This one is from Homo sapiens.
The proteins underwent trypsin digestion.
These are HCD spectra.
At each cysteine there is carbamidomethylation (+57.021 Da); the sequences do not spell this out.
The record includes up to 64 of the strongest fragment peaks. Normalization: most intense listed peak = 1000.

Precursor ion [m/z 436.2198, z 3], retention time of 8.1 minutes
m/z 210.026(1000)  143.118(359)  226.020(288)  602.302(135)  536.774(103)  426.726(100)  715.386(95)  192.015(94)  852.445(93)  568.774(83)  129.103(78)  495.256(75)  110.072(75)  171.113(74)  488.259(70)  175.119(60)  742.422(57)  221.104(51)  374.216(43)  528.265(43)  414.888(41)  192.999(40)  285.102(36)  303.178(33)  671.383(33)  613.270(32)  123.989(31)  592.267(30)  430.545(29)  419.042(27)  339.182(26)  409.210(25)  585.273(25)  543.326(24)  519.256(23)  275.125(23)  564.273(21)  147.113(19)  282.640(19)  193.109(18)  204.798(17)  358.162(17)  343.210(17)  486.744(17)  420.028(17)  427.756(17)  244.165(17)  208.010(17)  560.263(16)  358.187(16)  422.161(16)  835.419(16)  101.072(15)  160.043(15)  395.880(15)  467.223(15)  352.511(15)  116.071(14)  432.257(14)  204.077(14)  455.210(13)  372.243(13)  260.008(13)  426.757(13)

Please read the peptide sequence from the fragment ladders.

The neutral mass is 1305.638 Da for the 3+ precursor at m/z 436.2198.

y series, C-terminal end first, starting from the mass of water plus a proton (19.018):
y1 175.119: +156.101 = R
y2 303.178: +128.059 = Q
y3 374.216: +71.038 = A
y4 488.259: +114.043 = N
y5 602.302: +114.043 = N
y6 715.386: +113.084 = L/I
y7 852.445: +137.059 = H
From the last y ion to the intact peptide (MH+): 454.20 = a gap, left open

Take a proton (1.007) as the start and read the b series from the N-terminus:
b2 171.113: +170.106 = tentatively A + V, or G + L/I, order unknown
b4 455.210: +284.097 = tentatively H + M(+15.99), order unknown
b5 592.267: +137.057 = H

What the steps support is [gap 170.106][gap 284.097]HLNNAQR; they leave the rest open. Any L could be I.

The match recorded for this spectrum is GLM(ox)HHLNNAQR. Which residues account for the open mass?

170.106 Da is GL, whose residues add up to 170.106.
284.097 Da is M(ox)H, whose residues add up to 284.094.
Whole peptide: calculated 1305.636 Da, measured 1305.638.

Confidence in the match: confident
Interpreted peaks: 101.072 imm Q; 110.072 imm H; 143.118 a2+; 171.113 b2+; 175.119 y1+; 303.178 y2+; 374.216 y3+; 414.888 precursor-CH4SO+++; 422.161 M(ox)HH internal; 426.726 y7++; 430.545 precursor-NH3+++; 455.210 b4+; 467.223 b8++; 486.744 y8-NH3++; 488.259 y4+; 495.256 y8++; 528.265 b5-CH4SO+; 536.774 y9-CH4SO++; 560.263 y9-NH3++; 564.273 a5+; 568.774 y9++; 585.273 y5-NH3+; 592.267 b5+; 602.302 y5+; 715.386 y6+; 835.419 y7-NH3+; 852.445 y7+
Probably co-isolated: KAQSIPAR [z=2] - 343.210 y3+; 543.326 y5+; 671.383 y6+; 742.422 y7+